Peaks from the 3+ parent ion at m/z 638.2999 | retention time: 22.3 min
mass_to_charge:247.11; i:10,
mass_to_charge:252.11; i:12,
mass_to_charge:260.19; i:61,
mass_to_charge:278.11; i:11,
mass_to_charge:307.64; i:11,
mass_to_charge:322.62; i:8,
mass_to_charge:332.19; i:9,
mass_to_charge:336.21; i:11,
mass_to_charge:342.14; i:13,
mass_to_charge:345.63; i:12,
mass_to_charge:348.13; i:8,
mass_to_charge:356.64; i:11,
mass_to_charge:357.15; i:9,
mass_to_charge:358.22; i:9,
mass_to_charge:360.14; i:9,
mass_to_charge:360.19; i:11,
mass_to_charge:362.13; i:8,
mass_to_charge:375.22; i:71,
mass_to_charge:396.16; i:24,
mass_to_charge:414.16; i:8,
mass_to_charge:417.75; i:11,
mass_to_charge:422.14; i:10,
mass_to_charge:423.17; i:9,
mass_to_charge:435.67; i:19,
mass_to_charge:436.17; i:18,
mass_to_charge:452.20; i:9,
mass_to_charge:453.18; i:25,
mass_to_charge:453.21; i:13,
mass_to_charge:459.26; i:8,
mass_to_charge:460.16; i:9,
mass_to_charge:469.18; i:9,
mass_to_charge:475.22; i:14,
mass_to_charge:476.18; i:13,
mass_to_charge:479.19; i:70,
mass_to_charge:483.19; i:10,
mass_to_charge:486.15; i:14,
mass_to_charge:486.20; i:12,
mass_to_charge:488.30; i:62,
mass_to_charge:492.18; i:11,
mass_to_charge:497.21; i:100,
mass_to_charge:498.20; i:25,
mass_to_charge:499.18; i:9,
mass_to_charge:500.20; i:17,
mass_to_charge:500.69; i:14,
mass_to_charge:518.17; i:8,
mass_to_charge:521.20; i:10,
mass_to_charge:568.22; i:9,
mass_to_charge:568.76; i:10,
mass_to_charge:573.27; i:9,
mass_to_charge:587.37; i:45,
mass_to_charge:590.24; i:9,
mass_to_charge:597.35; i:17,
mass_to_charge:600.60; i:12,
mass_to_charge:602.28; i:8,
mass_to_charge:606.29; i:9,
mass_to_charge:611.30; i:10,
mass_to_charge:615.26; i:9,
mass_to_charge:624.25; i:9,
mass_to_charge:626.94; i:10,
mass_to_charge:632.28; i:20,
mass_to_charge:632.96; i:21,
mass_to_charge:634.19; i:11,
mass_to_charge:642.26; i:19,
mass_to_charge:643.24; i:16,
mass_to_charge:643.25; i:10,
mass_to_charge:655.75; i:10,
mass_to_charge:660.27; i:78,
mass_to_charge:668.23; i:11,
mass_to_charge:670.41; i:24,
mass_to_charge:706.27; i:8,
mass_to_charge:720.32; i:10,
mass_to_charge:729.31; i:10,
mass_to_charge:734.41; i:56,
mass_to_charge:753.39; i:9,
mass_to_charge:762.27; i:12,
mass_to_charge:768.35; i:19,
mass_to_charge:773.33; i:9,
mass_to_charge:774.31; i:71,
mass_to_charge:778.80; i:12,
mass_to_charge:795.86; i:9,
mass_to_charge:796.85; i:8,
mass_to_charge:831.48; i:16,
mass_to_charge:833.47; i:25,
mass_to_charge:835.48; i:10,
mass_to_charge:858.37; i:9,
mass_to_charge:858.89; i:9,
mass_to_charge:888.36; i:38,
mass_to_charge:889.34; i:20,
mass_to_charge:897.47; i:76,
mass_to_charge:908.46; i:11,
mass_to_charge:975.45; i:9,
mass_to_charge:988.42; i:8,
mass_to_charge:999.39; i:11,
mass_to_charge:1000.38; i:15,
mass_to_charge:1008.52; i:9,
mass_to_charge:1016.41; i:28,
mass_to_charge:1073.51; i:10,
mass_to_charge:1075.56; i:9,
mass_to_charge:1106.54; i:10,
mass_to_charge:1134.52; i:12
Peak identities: y2 (260.19), y3 (375.22), y4 (488.30), y5 (587.37), y6 (734.41), y7 (897.47), b2 (252.11), b4 (396.16), b5 (497.21), b6 (660.27), b7 (774.31), b8 (888.36), b9 (1016.41), b10++ (590.24), y6-CH4SO (670.41), y7-CH4SO (833.47), b5-H2O (479.19), b6-H2O (642.26), b6-NH3 (643.24), b8-H2O++ (435.67), b8-NH3++ (436.17), b9-NH3 (999.39), b9-NH3++ (500.20), a9 (988.42), precursor-H2O+++ (632.28), internal M(ox)V (247.11), internal YN (278.11), internal NNQ (357.15), internal M(ox)VL (360.19), internal M(ox)VLD (475.22)
Suggested sequence: HNSGTYNNQYM(ox)VLDLK - confident
Elemental formula: C82H125N23O28S
Calculated mass: 1911.8785 Da
Error: -0.3 ppm
Share of listed intensity explained: 57%

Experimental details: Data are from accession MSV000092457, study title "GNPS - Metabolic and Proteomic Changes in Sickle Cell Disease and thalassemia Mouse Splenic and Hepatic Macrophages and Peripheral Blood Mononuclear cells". In terms of species, the sample is from Mus musculus. The sample: material: spleen macrophages; health: beta-thalassemia; genotype: Hbbth3/+ (heterozygous beta1/beta2 globin deletion). Cleaved with trypsin. The mass spectrometer used for acquisition was timsTOF Pro 2.